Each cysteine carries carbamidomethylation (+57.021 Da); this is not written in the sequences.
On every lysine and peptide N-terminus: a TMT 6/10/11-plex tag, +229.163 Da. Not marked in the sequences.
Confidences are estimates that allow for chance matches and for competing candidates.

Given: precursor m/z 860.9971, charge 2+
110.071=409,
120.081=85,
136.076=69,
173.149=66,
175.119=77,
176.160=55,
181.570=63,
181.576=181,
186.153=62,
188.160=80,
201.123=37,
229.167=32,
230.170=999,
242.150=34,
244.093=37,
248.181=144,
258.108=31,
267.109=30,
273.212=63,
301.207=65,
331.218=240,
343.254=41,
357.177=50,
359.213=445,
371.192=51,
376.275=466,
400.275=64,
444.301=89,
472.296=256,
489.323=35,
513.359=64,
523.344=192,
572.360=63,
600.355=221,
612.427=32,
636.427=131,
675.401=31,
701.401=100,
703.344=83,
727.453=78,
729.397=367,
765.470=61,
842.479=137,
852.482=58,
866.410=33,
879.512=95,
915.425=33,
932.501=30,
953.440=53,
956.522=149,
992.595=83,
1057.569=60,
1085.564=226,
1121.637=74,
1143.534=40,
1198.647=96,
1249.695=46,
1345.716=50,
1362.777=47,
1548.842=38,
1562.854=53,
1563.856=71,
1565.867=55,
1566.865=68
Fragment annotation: {"y1 +K": 376.275, "y2 +F": 523.344, "y3 +L": 636.427, "y4 +E": 765.470, "y5 +N": 879.512, "y6 +L": 992.595, "y7 +E": 1121.637, "y8 +Q": 1249.695, "y9 +L": 1362.777, "b1 +E": 359.213, "b2 +L": 472.296, "b3 +Q": 600.355, "b4 +E": 729.397, "b5 +L": 842.479, "b6 +N": 956.522, "b7 +E": 1085.564, "b8 +L": 1198.647, "b9 +F": 1345.716, "a1": 331.218, "a2": 444.301, "a3": 572.360, "a4": 701.401, "a7": 1057.569, "parent-NH3 2+": 852.482, "int LQ": 242.150, "int NE": 244.093, "int QE": 258.108, "int ELN": 357.177, "int LQE": 371.192, "immonium F": 120.081, "whole tag": 230.170}
Proposed peptide: ELQELNELFK (0.99)
Mods: only the fixed ones
Molecular formula: C73[13C]8H131N15[15N]2O23
Calculated monoisotopic mass: 1719.9813 Da
Error: -0.9 ppm
Explained intensity: 68%
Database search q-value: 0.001
Measured neutral mass: 1719.980 Da
Residues the ladder does not order: none

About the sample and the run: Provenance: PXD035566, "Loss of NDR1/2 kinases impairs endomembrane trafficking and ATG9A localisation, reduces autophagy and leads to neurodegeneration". Sample origin: Mus musculus. Recorded for this sample: strain: C57BL/6J background; material: hippocampus; time: postnatal day 20; extract: total proteome (phospho-enrichment flow-through), high-pH reversed-phase fraction; tmt mix: 5 control and 5 Ndr1/2 double knockout hippocampi; fraction: high-pH fraction 4. Digested with trypsin. The peptide ions were fragmented by HCD; the mass spectrometer was Orbitrap Eclipse.